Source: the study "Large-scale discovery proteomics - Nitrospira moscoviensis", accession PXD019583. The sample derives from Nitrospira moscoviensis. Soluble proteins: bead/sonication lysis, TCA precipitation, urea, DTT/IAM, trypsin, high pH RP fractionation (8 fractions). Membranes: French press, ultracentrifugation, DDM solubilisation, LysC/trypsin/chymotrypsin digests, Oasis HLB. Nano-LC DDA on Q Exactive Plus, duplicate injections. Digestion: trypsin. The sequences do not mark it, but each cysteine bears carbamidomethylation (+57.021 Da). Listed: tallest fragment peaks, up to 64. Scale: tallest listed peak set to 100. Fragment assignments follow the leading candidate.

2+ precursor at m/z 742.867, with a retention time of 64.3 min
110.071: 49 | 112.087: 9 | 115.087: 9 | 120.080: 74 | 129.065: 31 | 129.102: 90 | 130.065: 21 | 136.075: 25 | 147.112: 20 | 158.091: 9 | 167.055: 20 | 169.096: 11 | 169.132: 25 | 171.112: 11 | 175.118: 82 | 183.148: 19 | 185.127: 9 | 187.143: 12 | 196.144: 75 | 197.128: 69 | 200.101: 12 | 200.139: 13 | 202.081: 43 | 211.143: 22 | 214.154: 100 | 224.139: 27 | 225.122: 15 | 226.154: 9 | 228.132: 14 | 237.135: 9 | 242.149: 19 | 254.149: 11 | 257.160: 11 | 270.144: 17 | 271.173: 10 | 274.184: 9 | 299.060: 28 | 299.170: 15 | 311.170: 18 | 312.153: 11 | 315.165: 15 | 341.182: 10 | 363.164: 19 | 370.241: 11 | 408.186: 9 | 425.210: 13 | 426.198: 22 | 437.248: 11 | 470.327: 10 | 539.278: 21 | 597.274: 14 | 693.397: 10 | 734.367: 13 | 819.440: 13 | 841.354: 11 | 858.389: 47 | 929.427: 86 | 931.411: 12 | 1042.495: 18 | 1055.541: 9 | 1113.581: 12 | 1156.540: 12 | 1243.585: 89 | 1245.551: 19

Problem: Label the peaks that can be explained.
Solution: 214.15 (a2) | 1243.59 (y10) | 929.43 (y7) | 175.12 (y1) | 120.08 (immonium F) | 858.39 (y6) | 202.08 (internal SN) | 224.14 (b2-H2O) | 136.08 (immonium Y) | 426.20 (b4-NH3) | 539.28 (b5-NH3) | 242.15 (b2) | 1042.50 (y8) | 311.17 (b3-H2O) | 225.12 (b2-NH3) | 315.17 (internal ISN) | 299.17 (internal NLA) | 597.27 (y4) | 228.13 (internal NL) | 425.21 (b4-H2O) | 734.37 (precursor-NH3 2+) | 200.14 (internal NL-CO) | 1156.54 (y9) | 257.16 (y2-NH3) | 312.15 (b3-NH3) | 437.25 (y3) | 841.35 (y6-NH3) | 112.09 (immonium R-NH3) | 274.18 (y2) | 158.09 (y1-NH3) | 185.13 (internal LA)

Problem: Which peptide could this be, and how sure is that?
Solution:
1) QISNLANFCYVR, probability 99%